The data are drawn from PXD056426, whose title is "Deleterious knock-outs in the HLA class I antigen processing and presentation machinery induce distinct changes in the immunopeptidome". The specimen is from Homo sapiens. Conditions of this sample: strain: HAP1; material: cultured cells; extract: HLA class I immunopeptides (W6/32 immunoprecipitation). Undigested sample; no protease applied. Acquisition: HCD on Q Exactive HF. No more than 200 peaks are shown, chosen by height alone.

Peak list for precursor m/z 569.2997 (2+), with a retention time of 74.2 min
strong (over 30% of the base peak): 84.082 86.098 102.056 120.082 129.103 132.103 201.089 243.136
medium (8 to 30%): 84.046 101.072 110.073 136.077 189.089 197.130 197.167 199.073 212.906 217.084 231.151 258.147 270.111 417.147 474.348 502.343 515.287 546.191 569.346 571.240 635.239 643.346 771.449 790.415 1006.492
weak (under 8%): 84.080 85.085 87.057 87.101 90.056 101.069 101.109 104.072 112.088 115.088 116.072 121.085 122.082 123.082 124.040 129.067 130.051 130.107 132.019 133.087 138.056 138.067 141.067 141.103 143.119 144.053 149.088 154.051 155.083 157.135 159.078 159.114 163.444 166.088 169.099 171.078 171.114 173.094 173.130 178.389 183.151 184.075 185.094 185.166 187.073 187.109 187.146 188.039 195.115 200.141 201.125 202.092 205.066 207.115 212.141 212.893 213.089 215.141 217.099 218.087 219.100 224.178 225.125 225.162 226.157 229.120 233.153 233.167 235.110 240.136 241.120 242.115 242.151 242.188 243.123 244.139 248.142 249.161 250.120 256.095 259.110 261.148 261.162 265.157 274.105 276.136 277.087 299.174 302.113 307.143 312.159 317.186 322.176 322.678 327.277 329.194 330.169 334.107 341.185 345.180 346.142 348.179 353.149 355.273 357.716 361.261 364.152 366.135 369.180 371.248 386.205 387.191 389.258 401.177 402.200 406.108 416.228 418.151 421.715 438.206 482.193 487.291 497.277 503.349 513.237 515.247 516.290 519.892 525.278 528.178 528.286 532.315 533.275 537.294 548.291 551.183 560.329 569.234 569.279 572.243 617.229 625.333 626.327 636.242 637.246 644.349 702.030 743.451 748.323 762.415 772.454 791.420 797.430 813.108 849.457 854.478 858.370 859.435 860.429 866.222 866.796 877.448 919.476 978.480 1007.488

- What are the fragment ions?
  84.046 is immonium E-H2O | 84.082 is immonium K-NH3 | 85.085 is immonium K-NH3 iso1 | 86.098 is immonium L/I | 87.101 is immonium L/I iso1 | 101.072 is immonium Q | 101.109 is a1 | 102.056 is immonium E | 120.082 is immonium F | 121.085 is immonium F iso1 | 132.103 is y1 | 240.136 is b2-H2O | 241.120 is b2-NH3 | 243.136 is y2-H2O | 244.139 is y2-H2O iso1 | 256.095 is int(ESG-H2O) | 258.147 is b2 | 261.148 is y2 | 274.105 is int(ESG) | 299.174 is int(GIQ) | 317.186 is a3 | 322.176 is b6²⁺ | 322.678 is b6²⁺ iso1 | 330.169 is y3-H2O | 345.180 is b3 | 346.142 is int(FSE-H2O) | 348.179 is y3 | 364.152 is int(FSE) | 386.205 is int(SGIQ) | 387.191 is int(ESGI) | 402.200 is b4 | 487.291 is a5 | 497.277 is b5-H2O | 515.287 is b5 | 516.290 is b5 iso1 | 625.333 is b6-H2O | 626.327 is b6-H2O iso1 | 643.346 is b6 | 644.349 is b6 iso1 | 762.415 is a7 | 790.415 is b7 | 791.420 is b7 iso1 | 849.457 is a8 | 859.435 is b8-H2O | 860.429 is b8-H2O iso1 | 877.448 is b8 | 1006.492 is b9 | 1007.488 is b9 iso1

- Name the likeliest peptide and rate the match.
  KESGIQFSEL (confidence 0.99)

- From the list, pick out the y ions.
  y1, y2 and y3.

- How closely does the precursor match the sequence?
  The error is +11.9 ppm relative to the theoretical m/z of 569.2930.

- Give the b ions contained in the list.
  b2, b3, b4, b5, b6, b7, b8 and b9.